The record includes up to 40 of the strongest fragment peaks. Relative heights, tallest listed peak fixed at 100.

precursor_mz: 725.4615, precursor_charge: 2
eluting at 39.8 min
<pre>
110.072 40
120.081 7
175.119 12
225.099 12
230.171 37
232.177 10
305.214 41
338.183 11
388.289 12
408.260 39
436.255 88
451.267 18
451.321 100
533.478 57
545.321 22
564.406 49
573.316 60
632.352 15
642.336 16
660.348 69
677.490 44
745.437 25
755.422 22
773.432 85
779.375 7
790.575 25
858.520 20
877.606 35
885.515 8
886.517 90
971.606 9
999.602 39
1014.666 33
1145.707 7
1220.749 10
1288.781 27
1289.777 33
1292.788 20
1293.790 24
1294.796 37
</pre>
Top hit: (tmtpro)-MHSLLIK(tmtpro)
Probability: 99%
Elemental formula: C54[13C]14H118N12[15N]4O15S | Precursor error: +3.5 ppm | Matched intensity: 77% | Cleavages seen: 6 of 6 | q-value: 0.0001 | Observed mass: 1448.908 Da | Order not shown by the fragments: none
Peak labels:
mz,ion
110.072,Imm-H
225.099,HS internal
305.214,cleaved tag
338.183,HSL internal
408.260,a1
436.255,b1
451.267,HSLL internal
451.321,y1
545.321,a2
564.406,y2
573.316,b2
632.352,a3
642.336,b3-H2O
660.348,b3
677.490,y3
745.437,a4
755.422,b4-H2O
773.432,b4
790.575,y4
858.520,a5
877.606,y5
886.517,b5
971.606,a6
999.602,b6
1014.666,y6

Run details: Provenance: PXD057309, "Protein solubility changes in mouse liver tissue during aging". The sample derives from Mus musculus. Liver fractions run on short gels, in-gel trypsin digestion, TMT 18-plex labelling, pooled, basic pH reverse-phase offline fractionation, nano C18 acidic LC-MS/MS (90 min) in data-dependent HCD mode. Experimental condition: run type: fraction series; material: liver; fraction: 15. Digestion protease: trypsin. Spectra were acquired by HCD fragmentation; the instrument was Orbitrap Exploris 480.